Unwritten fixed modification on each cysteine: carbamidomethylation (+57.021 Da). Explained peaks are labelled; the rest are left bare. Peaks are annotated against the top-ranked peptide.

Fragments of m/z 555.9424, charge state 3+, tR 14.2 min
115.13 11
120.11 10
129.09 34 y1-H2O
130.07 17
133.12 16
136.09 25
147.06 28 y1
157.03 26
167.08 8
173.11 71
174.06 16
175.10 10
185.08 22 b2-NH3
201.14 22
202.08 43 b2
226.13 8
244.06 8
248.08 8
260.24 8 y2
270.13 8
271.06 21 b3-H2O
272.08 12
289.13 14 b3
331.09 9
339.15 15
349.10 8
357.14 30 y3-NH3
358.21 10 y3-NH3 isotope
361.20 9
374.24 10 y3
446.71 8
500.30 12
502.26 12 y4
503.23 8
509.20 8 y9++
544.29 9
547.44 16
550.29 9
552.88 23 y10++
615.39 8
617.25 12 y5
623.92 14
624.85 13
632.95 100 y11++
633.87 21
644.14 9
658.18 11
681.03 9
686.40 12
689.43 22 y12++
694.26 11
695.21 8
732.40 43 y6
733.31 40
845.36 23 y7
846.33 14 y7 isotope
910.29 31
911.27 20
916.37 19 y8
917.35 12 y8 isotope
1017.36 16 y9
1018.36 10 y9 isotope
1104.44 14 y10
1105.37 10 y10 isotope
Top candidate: SNSICSTALDDKNIK (very strong, 99%)
Modified residues: only the fixed ones
Precursor mass error: +0.9 ppm
Matched intensity: 49%
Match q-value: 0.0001
Residues whose order the peaks leave open: S1-N2

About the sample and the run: Organisms in this study: Drosophila melanogaster and Homo sapiens. Conditions of this sample: strain: S2. Digestion protease: trypsin. Instrument used: Orbitrap Fusion. MS2 resolution: low (0.5 m/z tolerance).